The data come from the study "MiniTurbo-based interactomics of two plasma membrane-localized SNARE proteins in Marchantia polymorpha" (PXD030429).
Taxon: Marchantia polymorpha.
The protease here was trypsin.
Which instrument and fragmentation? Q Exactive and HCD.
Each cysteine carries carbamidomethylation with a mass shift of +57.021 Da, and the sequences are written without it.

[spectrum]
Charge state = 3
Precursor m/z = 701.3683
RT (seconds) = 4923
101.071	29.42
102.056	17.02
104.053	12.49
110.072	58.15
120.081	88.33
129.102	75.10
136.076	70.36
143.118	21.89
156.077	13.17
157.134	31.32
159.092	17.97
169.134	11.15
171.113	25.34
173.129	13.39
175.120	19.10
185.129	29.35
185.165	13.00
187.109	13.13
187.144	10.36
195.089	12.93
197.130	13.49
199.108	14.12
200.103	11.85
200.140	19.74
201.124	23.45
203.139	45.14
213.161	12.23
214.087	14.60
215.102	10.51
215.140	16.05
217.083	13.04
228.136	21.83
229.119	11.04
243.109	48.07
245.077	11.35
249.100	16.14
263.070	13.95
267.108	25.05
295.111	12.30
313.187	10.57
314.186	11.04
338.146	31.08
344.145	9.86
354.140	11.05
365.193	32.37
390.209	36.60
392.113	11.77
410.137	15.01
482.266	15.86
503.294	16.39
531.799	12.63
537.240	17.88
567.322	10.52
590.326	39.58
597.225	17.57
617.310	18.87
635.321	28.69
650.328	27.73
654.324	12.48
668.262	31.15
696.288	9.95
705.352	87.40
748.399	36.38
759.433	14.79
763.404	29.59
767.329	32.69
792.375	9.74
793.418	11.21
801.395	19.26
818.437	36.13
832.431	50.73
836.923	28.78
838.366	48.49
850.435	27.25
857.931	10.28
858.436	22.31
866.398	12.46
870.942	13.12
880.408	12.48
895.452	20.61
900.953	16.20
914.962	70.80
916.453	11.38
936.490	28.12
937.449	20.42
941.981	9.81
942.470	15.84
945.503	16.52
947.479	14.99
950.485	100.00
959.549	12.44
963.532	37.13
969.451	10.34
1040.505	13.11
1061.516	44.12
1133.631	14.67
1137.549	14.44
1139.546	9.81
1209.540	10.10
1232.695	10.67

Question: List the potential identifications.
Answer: {"VQHGDIISLVAVSEHENALA": "99%"}

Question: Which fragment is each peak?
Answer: y2 (203.139) | y6 (654.324) | y9 (969.451) | y10 (1040.505) | b2 (228.136) | b3 (365.193) | b5 (537.240) | b6 (650.328) | b7 (763.404) | b8 (850.435) | b9 (963.532) | b9^2 (482.266) | b10^2 (531.799) | b11 (1133.631) | b11^2 (567.322) | b12 (1232.695) | b15^2 (793.418) | b16^2 (857.931) | b17^2 (914.962) | b18^2 (950.485) | y2-H2O (185.129) | b8-H2O (832.431) | b9-H2O (945.503) | b18-NH3^2 (941.981) | a2 (200.140) | internal SEH (354.140) | immonium Q (101.071) | immonium E (102.056) | immonium H (110.072)